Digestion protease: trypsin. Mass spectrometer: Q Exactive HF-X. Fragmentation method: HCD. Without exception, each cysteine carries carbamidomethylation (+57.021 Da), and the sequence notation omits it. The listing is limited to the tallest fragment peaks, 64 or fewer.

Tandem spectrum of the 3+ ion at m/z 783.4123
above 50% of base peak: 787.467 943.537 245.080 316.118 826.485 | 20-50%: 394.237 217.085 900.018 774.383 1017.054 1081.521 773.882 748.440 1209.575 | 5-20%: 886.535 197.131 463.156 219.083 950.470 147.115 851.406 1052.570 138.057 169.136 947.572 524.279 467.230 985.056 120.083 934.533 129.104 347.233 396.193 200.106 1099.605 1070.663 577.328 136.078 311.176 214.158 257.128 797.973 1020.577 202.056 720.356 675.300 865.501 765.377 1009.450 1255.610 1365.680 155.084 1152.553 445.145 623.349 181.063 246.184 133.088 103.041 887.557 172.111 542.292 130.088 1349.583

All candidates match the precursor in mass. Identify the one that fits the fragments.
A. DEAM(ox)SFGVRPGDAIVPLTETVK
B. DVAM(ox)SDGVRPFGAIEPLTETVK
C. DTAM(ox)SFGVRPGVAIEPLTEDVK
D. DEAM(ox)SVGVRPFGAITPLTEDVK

Select A (DEAM(ox)SFGVRPGDAIVPLTETVK). b and y ions with a match: 20 for A, 6 for B, 4 for C and 10 for D.

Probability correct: 0.99
Ions assigned:
m/z 120.083: imm. F
m/z 129.104: y1-H2O
m/z 130.088: y1-NH3
m/z 147.115: y1
m/z 155.084: PG internal
m/z 169.136: VP-CO internal
m/z 197.131: VP internal
m/z 217.085: a2
m/z 219.083: AM(ox) internal
m/z 245.080: b2
m/z 246.184: y2
m/z 316.118: b3
m/z 347.233: y3
m/z 394.237: y7^2+
m/z 445.145: b4-H2O
m/z 463.156: b4
m/z 542.292: PLTET internal
m/z 577.328: y5
m/z 675.300: b13^2+
m/z 748.440: y14^2+
m/z 787.467: y7
m/z 797.973: y15^2+
m/z 826.485: y16^2+
m/z 886.535: y8
m/z 900.018: y17^2+
m/z 934.533: y18-H2O^2+
m/z 943.537: y18^2+
m/z 985.056: y19-CH4SO^2+
m/z 1009.450: b9
m/z 1017.054: y19^2+
m/z 1020.577: y20-CH4SO^2+
m/z 1052.570: y20^2+
m/z 1070.663: y10
Probable co-eluting peptide: QAGVGAMVMSEISER (2+, m/z 782.89): b2 200.106, b3 257.128, y7 851.406, y8 950.470, y9 1081.521, y10 1152.553, y11 1209.575